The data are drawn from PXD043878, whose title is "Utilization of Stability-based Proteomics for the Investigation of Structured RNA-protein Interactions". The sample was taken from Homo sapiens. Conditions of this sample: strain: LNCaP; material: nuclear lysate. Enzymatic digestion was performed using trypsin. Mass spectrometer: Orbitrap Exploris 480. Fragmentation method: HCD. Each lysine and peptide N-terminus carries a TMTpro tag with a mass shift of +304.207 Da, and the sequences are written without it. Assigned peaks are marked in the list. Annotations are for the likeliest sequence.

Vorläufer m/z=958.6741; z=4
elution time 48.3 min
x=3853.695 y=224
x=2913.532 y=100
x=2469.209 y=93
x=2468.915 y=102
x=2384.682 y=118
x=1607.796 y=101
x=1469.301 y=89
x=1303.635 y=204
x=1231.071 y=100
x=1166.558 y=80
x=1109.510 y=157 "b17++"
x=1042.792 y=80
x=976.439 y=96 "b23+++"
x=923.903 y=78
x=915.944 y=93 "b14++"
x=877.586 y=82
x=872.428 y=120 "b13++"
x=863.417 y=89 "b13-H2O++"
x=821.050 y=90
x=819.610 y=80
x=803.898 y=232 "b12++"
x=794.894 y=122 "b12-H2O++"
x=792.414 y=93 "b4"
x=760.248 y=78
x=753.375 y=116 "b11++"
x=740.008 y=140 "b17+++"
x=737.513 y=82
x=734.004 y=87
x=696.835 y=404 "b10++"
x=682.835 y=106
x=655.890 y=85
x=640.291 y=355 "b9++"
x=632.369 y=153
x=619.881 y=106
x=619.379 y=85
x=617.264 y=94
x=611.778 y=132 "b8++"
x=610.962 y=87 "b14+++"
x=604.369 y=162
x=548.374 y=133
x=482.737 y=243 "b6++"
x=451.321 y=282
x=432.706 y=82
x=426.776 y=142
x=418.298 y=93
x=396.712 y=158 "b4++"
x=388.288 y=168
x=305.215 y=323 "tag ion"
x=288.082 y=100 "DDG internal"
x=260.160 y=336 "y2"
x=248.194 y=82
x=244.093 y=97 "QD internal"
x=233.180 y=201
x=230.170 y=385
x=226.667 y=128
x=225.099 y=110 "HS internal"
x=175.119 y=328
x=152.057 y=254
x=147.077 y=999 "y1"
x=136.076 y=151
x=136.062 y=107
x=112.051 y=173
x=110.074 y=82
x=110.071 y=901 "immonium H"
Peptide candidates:
#1 TRDDGDEEGLLTHSEEELEHSQDTDADDGALQ 90%
Modifications: only the fixed ones; Molecular formula: C148[13C]7H240N42[15N]2O69; Theoretical neutral mass: 3830.6799 Da; Error: -3.3 ppm; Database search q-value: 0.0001; Source protein: RNA-binding protein Raly (RALY, Q9UKM9); Neutral mass: 3830.667 Da; Order not shown by the fragments: T1-D4, G5-D6, L18-D23, T24-A30